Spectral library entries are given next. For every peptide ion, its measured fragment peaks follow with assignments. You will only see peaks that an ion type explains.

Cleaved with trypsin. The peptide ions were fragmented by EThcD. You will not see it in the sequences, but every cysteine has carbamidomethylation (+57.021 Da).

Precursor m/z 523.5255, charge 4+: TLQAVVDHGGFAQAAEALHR
175.119[16] "y1"
187.144[17] "a2"
215.139[42] "b2"
360.224[15] "c3"
431.261[18] "c4"
452.731[23] "b9-NH3^2"
475.751[13] "z9^2"
480.280[24] "z4"
519.268[19] "precursor-NH3^4"
549.284[39] "z10^2"
577.795[52] "z11^2"
583.632[13] "y17^3"
585.804[29] "y11^2"
606.305[14] "z12^2"
609.324[23] "z5"
620.979[23] "z18^3"
626.318[100] "y18^3"
629.398[51] "c6"
674.835[60] "z13^2"
732.348[42] "z14^2"
742.385[33] "c15^2"
744.425[38] "c7"
806.907[38] "c16^2"
831.417[34] "z16^2"
842.427[18] "c17^2"
866.935[38] "z17^2"
874.944[39] "y17^2"
881.480[23] "c8"
898.965[19] "c18^2"
904.456[27] "b9-NH3"
938.504[39] "c9"
967.497[67] "c19^2"
995.525[38] "c10"
1142.585[11] "c11"
1213.628[27] "c12"
Chance of being right: 0.99

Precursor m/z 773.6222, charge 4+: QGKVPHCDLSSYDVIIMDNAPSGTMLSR
262.151[8] "y2"
424.719[32] "y8^2"
664.388[9] "c6"
678.308[13] "b12-NH3^2"
695.332[21] "c12^2"
725.006[10] "b19^3"
735.822[8] "b13-NH3^2"
748.686[100] "b20^3"
752.845[10] "c13^2"
769.119[24] "precursor-H2O^4"
769.368[47] "precursor-NH3^4"
769.618[60] "precursor-NH3^4 M+1"
802.380[16] "c14^2"
824.420[8] "c7"
841.898[13] "b15-NH3^2"
848.429[75] "y8"
858.921[11] "c15^2"
903.447[13] "z9"
915.464[10] "c16^2"
944.113[11] "b26^3"
980.985[9] "c17^2"
1038.498[24] "c18^2"
1038.999[34] "c18^2 M+1"
1077.519[8] "z20^2"
1095.520[23] "c19^2"
1134.033[16] "y21-H2O^2"
1251.590[25] "c23^2"
1302.112[12] "c24^2"
1388.644[11] "c12-H"
1467.690[15] "c27^2"
1489.724[8] "z14"
Chance of being right: 0.99